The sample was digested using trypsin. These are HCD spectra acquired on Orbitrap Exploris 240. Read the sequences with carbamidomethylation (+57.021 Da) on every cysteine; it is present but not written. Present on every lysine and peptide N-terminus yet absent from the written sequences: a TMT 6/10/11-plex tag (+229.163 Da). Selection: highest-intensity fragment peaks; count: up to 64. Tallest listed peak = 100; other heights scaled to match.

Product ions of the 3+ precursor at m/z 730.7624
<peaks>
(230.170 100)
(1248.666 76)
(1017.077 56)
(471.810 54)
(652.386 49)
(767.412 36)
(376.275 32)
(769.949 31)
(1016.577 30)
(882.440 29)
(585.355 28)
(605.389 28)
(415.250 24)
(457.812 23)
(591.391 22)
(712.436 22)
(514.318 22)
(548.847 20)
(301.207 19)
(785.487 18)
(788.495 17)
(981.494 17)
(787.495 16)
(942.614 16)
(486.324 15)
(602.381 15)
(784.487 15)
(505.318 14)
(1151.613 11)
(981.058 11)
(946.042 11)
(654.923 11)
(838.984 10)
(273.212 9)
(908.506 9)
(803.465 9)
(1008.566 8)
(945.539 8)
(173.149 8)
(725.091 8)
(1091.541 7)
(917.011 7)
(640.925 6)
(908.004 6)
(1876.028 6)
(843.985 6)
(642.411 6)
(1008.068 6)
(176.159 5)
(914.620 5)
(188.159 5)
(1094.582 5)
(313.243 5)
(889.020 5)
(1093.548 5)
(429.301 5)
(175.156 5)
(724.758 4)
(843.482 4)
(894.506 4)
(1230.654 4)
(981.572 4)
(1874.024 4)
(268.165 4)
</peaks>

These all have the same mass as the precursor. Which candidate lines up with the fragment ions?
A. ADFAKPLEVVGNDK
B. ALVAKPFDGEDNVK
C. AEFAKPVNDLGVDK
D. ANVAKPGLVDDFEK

D

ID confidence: near certain, 99%
Ions assigned: 230.17 [whole tag], 268.17 [int PGL], 273.21 [a1], 301.21 [b1], 376.28 [y1], 415.25 [b2], 429.30 [int AK], 471.81 [b5^2], 486.32 [a3], 505.32 [y2], 514.32 [b3], 548.85 [b7^2], 585.36 [b4], 605.39 [b8^2], 642.41 [int NVAK], 652.39 [y3], 654.92 [b9^2], 712.44 [b10^2], 724.76 [prec-H2O^3], 725.09 [prec-NH3^3], 767.41 [y4], 769.95 [b11^2], 803.47 [y10^2], 838.98 [y11^2], 843.48 [b12^2], 843.99 [b12^2 M+1], 882.44 [y5], 908.00 [b13^2], 908.51 [b13^2 M+1], 914.62 [a5], 942.61 [b5], 945.54 [y13^2], 946.04 [y13^2 M+1], 1094.58 [y7], 1151.61 [y8], 1230.65 [y9-H2O], 1248.67 [y9]